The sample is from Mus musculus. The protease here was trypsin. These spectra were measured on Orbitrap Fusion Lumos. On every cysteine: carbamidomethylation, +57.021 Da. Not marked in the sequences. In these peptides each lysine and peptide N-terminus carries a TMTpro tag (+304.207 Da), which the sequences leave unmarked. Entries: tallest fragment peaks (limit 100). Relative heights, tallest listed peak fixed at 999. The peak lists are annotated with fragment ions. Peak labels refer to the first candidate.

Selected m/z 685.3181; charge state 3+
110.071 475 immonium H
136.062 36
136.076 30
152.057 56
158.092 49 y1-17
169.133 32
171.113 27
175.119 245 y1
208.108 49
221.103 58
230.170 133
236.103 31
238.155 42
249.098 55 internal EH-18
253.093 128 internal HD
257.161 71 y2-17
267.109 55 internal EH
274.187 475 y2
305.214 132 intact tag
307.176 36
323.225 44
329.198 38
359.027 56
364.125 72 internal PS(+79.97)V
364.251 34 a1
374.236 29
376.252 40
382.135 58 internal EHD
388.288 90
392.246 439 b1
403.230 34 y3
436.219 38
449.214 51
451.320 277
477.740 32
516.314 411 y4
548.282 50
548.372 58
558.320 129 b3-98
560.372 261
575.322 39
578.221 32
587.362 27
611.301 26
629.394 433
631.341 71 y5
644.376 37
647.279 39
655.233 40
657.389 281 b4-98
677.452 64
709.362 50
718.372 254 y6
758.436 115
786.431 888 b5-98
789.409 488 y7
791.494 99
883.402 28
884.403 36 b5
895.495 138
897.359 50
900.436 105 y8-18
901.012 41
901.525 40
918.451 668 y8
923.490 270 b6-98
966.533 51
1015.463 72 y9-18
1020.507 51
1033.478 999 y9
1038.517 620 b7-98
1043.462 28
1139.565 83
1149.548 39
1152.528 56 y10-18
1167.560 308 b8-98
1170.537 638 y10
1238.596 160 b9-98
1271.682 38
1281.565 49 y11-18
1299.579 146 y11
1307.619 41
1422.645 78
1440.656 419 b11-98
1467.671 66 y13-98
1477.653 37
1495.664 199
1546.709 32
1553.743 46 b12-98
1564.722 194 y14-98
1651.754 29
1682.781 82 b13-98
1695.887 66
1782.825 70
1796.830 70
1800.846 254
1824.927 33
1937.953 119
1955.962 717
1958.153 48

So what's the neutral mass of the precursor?
2052.932 Da, calculated as (m/z − 1.00728) × 3.

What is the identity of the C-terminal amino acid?
It is arginine (R).

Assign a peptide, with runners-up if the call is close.
SPS(+79.97)VEHDEASDLEVR
Match probability: 0.99

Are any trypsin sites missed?
No site was missed.

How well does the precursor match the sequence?
The calculated value is m/z 685.3181, and the resulting error is -0.1 ppm.